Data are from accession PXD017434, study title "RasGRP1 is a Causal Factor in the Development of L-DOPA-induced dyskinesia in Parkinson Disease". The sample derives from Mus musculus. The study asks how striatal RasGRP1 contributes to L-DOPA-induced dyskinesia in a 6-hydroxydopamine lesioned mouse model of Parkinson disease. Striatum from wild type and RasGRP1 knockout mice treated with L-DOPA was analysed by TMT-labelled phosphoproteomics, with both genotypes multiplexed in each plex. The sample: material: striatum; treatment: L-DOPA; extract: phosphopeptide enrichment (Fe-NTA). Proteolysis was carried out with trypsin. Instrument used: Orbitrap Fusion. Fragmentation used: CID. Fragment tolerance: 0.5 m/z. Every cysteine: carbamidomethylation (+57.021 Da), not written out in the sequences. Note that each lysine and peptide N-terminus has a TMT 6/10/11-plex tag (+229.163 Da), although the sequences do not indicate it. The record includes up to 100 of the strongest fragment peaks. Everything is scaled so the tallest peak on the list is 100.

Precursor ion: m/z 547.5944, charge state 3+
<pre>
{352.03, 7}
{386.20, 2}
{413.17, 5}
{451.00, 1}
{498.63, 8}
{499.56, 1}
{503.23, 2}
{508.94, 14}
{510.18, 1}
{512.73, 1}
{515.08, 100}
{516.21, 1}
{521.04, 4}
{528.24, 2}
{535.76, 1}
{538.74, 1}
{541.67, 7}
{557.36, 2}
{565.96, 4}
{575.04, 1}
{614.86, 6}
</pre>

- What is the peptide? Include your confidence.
  KDS[Phospho]EDDHTR, 99%

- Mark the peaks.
  - 413.17: y3
- 557.36: b5++
- 614.86: b6++
- 565.96: b6-H3PO4++
- 515.08: p-H3PO4+++
- 541.67: p-H2O+++